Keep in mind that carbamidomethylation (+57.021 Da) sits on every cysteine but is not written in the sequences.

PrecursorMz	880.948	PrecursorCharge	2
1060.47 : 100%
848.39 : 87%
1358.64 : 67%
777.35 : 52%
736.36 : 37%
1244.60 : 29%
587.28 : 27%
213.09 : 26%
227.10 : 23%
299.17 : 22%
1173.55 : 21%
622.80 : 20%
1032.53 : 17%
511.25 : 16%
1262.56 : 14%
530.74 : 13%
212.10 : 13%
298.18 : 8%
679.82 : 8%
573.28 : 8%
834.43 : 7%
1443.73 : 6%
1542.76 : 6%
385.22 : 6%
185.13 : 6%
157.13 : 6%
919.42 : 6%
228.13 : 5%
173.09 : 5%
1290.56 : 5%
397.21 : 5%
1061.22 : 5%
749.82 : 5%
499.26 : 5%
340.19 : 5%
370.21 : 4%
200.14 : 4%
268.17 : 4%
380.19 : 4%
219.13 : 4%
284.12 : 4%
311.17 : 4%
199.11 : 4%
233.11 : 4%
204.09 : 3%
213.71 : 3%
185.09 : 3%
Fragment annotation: internal IA-CO at 157.13, internal PD-CO at 185.09, internal IA at 185.13, internal NI-CO at 200.14, internal PD at 213.09, y2 at 219.13, internal NI at 228.13, internal DAP at 284.12, internal IAN at 299.17, internal ANIA at 370.21, b3 at 385.22, internal APDI at 397.21, b4 at 499.26, internal PDIAN at 511.25, b9^2+ at 530.74, b10^2+ at 587.28, b11^2+ at 622.80, b12^2+ at 679.82, b13^2+ at 736.36, b6 at 777.35, b7 at 848.39, b9 at 1060.47, b10 at 1173.55, b11 at 1244.60, b12 at 1358.64, b14 at 1542.76
Best hit: RLDNYDAPDIANIAIS
Conf.: 99%
Mods: none
Theoretical neutral mass: 1759.8741 Da
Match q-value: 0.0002
Residues whose order the peaks leave open: R1-D3, Y5-D6, P8-D9, I15-S16

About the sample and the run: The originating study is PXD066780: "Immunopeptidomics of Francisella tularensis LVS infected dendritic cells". Which protease was used? None; the peptides were measured undigested. Instrument = Q Exactive.